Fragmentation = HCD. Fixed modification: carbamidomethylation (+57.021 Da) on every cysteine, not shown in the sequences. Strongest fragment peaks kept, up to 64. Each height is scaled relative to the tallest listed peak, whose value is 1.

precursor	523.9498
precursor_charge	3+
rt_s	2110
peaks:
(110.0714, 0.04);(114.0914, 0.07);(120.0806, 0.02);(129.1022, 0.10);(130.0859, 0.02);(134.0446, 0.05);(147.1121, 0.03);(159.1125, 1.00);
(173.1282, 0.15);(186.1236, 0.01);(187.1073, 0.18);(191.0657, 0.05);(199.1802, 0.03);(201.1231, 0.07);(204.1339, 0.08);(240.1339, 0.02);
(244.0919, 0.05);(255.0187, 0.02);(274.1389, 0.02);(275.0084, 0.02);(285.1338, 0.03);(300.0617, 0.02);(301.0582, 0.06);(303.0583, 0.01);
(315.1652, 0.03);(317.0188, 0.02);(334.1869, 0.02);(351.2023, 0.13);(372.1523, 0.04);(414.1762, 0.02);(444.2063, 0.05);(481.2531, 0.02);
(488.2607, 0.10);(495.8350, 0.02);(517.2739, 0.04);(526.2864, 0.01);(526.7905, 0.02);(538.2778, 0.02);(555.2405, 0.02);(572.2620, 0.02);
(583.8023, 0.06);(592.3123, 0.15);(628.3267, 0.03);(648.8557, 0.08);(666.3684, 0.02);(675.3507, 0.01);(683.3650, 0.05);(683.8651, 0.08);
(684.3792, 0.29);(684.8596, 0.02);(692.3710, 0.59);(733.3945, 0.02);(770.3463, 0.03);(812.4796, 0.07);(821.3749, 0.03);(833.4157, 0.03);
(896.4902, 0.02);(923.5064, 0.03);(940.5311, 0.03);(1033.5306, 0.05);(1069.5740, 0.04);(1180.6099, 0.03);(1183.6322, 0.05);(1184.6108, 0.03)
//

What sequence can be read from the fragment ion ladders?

The precursor at m/z 523.9498 with charge 3+ has a neutral mass of 1568.828 Da.

y ladder (C-terminus first), start = water + proton (19.018):
y1 147.1121: +128.0943 = K
y2 204.1339: +57.0218 = G
y3 351.2023: +147.0684 = F
y4 488.2607: +137.0584 = H
y6 684.3792: +196.1185 = a gap consistent with P + V
y7 812.4796: +128.1004 = K
y8 940.5311: +128.0515 = Q
y9 1069.5740: +129.0429 = E
y10 1183.6322: +114.0582 = N
What is left from the last y ion to MH+: 386.20 = a gap (residues unknown)

Start at 1.007 (a proton) and follow the b series from the N-terminus:
b2 187.1073: +186.1000 = a gap consistent with S + V
b3 274.1389: +87.0316 = S

From b 274.1389, y 1183.6322 and the neutral mass: 113.07 = L/I

Combined: [186.1000]SLNEQK[196.1185]HFGK. These steps give only the mass of each gap. I and L are not distinguished.

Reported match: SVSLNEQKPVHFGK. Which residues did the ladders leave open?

SV accounts for the 186.1000 gap (calc. 186.100).
PV accounts for the 196.1185 gap (calc. 196.121).
The peptide's calculated mass is 1568.831 Da.

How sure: 99%
Assigned peaks: 159.11 (a2), 692.37 (y12²⁺), 684.38 (y6), 187.11 (b2), 173.13 (int. SL-CO), 592.31 (y10²⁺), 351.20 (y3), 488.26 (y4), 129.10 (y1-H2O), 204.13 (y2), 683.87 (b12²⁺), 648.86 (y11²⁺), 812.48 (y7), 201.12 (int. SL), 583.80 (y10-NH3²⁺), 244.09 (int. NE), 683.37 (y12-H2O²⁺), 444.21 (int. SLNE), 1183.63 (y10), 110.07 (immonium H), 372.15 (int. NEQ), 1069.57 (y9), 940.53 (y8), 923.51 (y8-NH3), 315.17 (int. SLN), 147.11 (y1), 285.13 (int. HF), 334.19 (int. PVH), 130.09 (y1-NH3), 481.25 (int. PVHF), 120.08 (immonium F), 274.14 (b3), 733.39 (y13-NH3²⁺), 538.28 (int. PVHFG), 526.29 (y9-H2O²⁺), 186.12 (y2-H2O), 675.35 (b12-NH3²⁺)